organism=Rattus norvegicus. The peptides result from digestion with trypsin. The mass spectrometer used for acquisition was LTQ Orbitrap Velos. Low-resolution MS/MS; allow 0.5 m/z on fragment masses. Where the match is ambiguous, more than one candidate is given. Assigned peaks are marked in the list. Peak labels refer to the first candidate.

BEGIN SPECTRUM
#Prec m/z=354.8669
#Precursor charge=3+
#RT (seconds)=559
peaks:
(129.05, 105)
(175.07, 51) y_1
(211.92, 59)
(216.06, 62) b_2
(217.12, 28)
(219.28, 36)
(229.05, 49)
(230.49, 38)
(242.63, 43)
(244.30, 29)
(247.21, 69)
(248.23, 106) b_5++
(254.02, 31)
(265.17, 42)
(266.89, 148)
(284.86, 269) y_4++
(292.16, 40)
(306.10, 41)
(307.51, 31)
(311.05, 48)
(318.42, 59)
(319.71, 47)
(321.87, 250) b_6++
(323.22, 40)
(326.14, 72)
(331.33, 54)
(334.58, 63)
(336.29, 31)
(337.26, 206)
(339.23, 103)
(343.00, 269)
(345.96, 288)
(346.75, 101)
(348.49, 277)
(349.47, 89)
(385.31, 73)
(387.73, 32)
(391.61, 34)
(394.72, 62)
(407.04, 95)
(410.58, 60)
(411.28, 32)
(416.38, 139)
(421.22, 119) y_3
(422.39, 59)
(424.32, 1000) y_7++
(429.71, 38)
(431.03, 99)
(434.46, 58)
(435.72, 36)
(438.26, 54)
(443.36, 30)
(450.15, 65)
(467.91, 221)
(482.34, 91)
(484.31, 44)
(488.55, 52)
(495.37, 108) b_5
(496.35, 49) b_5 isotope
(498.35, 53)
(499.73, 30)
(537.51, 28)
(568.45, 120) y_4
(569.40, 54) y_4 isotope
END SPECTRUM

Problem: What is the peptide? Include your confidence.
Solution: SKAAHFVFR (confidence 95%)

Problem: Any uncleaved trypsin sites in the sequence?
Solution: Yes: after K2 (1 in all).

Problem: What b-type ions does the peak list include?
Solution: b2, b5 and b6.